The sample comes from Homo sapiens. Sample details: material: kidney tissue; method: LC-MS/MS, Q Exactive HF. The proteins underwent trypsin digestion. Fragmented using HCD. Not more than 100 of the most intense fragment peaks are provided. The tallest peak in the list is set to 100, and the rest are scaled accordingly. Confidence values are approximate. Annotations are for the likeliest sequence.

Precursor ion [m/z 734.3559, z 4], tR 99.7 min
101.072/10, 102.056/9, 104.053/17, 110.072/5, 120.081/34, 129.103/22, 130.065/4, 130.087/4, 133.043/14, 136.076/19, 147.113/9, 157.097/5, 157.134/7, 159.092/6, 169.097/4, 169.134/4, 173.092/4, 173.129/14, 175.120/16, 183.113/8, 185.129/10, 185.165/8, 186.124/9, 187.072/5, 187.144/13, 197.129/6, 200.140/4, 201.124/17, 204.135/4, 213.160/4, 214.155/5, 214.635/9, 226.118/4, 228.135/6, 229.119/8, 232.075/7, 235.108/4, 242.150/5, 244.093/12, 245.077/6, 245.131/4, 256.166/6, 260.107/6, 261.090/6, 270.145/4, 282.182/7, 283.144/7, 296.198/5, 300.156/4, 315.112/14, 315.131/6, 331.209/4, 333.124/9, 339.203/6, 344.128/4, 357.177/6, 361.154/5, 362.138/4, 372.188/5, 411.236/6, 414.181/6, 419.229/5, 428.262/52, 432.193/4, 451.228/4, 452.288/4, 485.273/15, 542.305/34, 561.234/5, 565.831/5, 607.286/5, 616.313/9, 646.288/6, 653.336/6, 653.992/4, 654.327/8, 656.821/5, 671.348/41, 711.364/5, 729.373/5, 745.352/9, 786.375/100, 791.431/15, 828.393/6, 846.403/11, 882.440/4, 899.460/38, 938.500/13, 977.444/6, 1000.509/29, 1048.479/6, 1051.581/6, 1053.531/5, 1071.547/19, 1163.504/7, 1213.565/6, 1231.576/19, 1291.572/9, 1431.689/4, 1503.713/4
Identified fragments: y1 (175.120), y3 (331.209), y4 (428.262), y4++ (214.635), y5 (542.305), y6 (671.348), y7 (786.375), y8 (899.460), y9 (1000.509), y10 (1071.547), y11 (1231.576), y13 (1431.689), b2 (186.124), b4 (372.188), b5 (485.273), b6 (616.313), b7 (745.352), b8 (846.403), b9 (977.444), b10 (1048.479), b11 (1163.504), b12 (1291.572), b12++ (646.288), b14 (1503.713), y4-NH3 (411.236), y6-H2O (653.336), y6-NH3 (654.327), y8-NH3 (882.440), y10-H2O (1053.531), y11-H2O (1213.565), y11-H2O++ (607.286), y12-H2O++ (656.821), b2-NH3 (169.097), b3-H2O (283.144), b8-H2O (828.393), int. GV-CO (129.103), int. GV (157.097), int. AI-CO (157.134), int. AT (173.092), int. VT-CO (173.129), int. VT-H2O (183.113), int. AI (185.129), int. IV-CO (185.165), int. DA (187.072), int. VT (201.124), int. IV (213.160), int. QI-CO (214.155), int. LD (229.119), int. C[Carbamidomethyl]A (232.075), int. QI (242.150), int. DQ (244.093), int. DE (245.077), int. IM (245.131), int. VC[Carbamidomethyl] (260.107), int. ME (261.090), int. DAI (300.156), int. C[Carbamidomethyl]AT-H2O (315.112), int. ADQ (315.131), int. C[Carbamidomethyl]AT (333.124), int. MET-H2O (344.128), int. DQI (357.177), int. TVC[Carbamidomethyl] (361.154), int. MET (362.138), int. TVC[Carbamidomethyl]A (432.193), Q immonium (101.072), E immonium (102.056), M immonium (104.053), C(cam) immonium (133.043)
Proposed peptide: GKDAIMETMADQIVTVC[Carbamidomethyl]ATLDENPGVR
Est. probability: 99%
Lower-ranked matches: n/a
Modified residues: carbamidomethylation on C17
Precursor mass error: +0.4 ppm
Share of listed intensity explained: 77%
Bonds covered: 21 of 26
Measured neutral mass: 2933.394 Da
Order not fixed by the main ion series: G1-K2, D3-A4, I13-V14, T15-V16, G25-V26